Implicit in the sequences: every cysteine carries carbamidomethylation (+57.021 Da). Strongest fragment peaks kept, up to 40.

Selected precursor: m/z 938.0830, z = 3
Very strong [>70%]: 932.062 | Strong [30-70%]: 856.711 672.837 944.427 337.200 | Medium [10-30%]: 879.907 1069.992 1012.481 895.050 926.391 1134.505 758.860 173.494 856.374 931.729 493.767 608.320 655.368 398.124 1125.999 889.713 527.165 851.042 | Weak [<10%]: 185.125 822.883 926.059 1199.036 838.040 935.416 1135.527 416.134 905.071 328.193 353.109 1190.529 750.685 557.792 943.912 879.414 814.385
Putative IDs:
* EDGNEEDK[Label:13C(6)15N(2)]ENQGDETQGQQPPQR[Label:13C(6)15N(4)]R[Label:13C(6)15N(4)], probability 99%
Mods: a heavy SILAC label on K8, a heavy SILAC label on R23 and a heavy SILAC label on R24
Precursor error: -0.5 ppm
From protein: Y-box-binding protein 1 (YBX1, P67809)
Species: Homo sapiens
Observed mass: 2811.227 Da
Residues whose order the peaks leave open: G3-N4, G12-D13, G17-Q19, P20-R23
Peak assignments: {"y1": 185.125, "y5²⁺": 337.200, "y8²⁺": 493.767, "y9²⁺": 557.792, "y10²⁺": 608.320, "y11²⁺": 672.837, "y13²⁺": 758.860, "y14²⁺": 822.883, "y15²⁺": 879.907, "y16²⁺": 944.427, "y17²⁺": 1012.481, "y18²⁺": 1069.992, "y19²⁺": 1134.505, "y20²⁺": 1199.036, "y22³⁺": 856.711, "y23³⁺": 895.050, "b4": 416.134, "y14-NH3²⁺": 814.385, "y16-H2O²⁺": 935.416, "y19-NH3²⁺": 1125.999, "y20-NH3²⁺": 1190.529, "b4-H2O": 398.124, "b5-H2O": 527.165, "parent-H2O³⁺": 932.062}

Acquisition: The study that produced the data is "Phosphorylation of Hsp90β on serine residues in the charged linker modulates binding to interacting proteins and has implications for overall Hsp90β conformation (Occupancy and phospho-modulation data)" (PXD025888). Sampled organism(s): Homo sapiens. MS used: Orbitrap Fusion.